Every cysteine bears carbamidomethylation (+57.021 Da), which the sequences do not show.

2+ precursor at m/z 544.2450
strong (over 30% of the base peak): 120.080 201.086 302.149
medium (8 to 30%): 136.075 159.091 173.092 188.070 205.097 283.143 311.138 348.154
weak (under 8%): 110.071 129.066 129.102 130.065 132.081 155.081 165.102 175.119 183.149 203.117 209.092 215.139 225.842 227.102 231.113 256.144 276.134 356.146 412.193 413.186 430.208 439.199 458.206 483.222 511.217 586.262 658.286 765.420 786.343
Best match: AEFYFQPW
Estimated confidence: firm
Elemental formula: C56H66N10O13 | Calculated mass: 1086.4811 Da | Mass error: -5.2 ppm | Matched intensity: 81% | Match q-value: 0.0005 | Source protein: SWI/SNF-related matrix-associated actin-dependent regulator of chromatin subfamily D member 1 (SMARCD1, Q96GM5) | Residues: 479-486 | Precursor neutral mass: 1086.475 Da | Cleavage: one end was not made by the enzyme | Residues whose order the peaks leave open: A1-E2
Interpreted peaks:
- y1, 205.097
- y2, 302.149
- y3, 430.208
- b2, 201.086
- b3, 348.154
- b4, 511.217
- b5, 658.286
- b6, 786.343
- y3-18, 412.193
- a2, 173.092
- a4, 483.222
- internal-FQ, 276.134
- internal-FY-28, 283.143
- internal-FY, 311.138
- internal-YFQ, 439.199
- internal-FYF, 458.206
- internal-FYFQ, 586.262
- imm(F), 120.080
- imm(Y), 136.075
- imm(W), 159.091

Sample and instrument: The sample was sourced from Homo sapiens. Peptides were produced with trypsin as the protease. The instrument in this experiment was Q Exactive; ions were fragmented by HCD.